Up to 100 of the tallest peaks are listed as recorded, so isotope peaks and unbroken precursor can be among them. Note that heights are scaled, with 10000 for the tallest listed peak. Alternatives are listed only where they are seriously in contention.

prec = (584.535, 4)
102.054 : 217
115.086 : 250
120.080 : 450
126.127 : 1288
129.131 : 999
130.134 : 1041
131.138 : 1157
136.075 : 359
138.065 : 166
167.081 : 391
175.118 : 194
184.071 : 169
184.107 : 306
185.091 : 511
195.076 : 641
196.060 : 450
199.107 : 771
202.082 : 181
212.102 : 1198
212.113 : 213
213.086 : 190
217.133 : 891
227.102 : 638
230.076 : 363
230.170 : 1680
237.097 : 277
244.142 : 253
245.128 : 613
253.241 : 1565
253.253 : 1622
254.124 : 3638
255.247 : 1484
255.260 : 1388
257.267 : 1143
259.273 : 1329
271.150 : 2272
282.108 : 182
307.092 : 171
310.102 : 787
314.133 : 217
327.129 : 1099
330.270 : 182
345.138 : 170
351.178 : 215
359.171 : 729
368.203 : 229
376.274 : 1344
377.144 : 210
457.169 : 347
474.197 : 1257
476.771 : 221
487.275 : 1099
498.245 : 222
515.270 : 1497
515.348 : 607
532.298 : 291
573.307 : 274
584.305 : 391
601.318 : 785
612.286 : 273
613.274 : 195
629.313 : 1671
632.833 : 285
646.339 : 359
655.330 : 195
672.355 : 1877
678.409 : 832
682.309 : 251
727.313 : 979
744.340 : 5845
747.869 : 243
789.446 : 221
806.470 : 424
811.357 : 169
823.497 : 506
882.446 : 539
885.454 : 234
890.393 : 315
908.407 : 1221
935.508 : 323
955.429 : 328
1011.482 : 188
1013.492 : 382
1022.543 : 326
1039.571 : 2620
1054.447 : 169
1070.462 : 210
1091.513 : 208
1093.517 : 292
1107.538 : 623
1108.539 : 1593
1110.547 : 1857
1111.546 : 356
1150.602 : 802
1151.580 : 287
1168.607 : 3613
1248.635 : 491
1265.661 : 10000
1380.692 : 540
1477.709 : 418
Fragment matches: Imm-E (102.05) | Imm-F (120.08) | reporter (126.13) | reporter (129.13) | reporter (130.13) | reporter (131.14) | Imm-Y (136.08) | internal PN-CO (184.11) | internal DP-CO (185.09) | internal PE-CO (199.11) | internal ND-CO (202.08) | internal PN (212.10) | internal DP (213.09) | internal PF-CO (217.13) | internal PE (227.10) | internal ND (230.08) | tag ion (230.17) | internal PF (245.13) | b2-NH3 (254.12) | b2 (271.15) | internal PES (314.13) | internal NDP (327.13) | internal SEQ (345.14) | b3-NH3 (351.18) | internal PFN (359.17) | b3 (368.20) | y1 (376.27) | internal FND (377.14) | internal PFND (474.20) | y5²⁺ (476.77) | a4 (487.28) | b4-NH3 (498.25) | b4 (515.27) | y2-NH3 (515.35) | a5 (601.32) | b5-NH3 (612.29) | b5 (629.31) | y3-NH3 (678.41) | b6-NH3 (727.31) | b6 (744.34) | y10²⁺ (747.87) | y4-NH3 (806.47) | y4 (823.50) | y5-NH3 (935.51) | b8 (955.43) | y6-NH3 (1022.54) | y6 (1039.57) | b9 (1070.46) | y7-H2O (1150.60) | y7-NH3 (1151.58) | y7 (1168.61) | y8-NH3 (1248.64) | y8 (1265.66) | y9 (1380.69) | y10-NH3 (1477.71)
Candidates, best first:
1) NRPFNDPNDPESEQYRK(tmt), 99%
Molecular formula: C97[13C]4H152N29[15N]O34; Intensity explained: 70%

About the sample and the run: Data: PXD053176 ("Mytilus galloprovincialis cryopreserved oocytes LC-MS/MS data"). Material from Mytilus galloprovincialis was analysed. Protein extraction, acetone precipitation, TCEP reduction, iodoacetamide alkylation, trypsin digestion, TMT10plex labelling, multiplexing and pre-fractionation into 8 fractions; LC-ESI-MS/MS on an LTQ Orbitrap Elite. Proteolysis: trypsin. The mass spectrometer used for acquisition was LTQ Orbitrap Elite.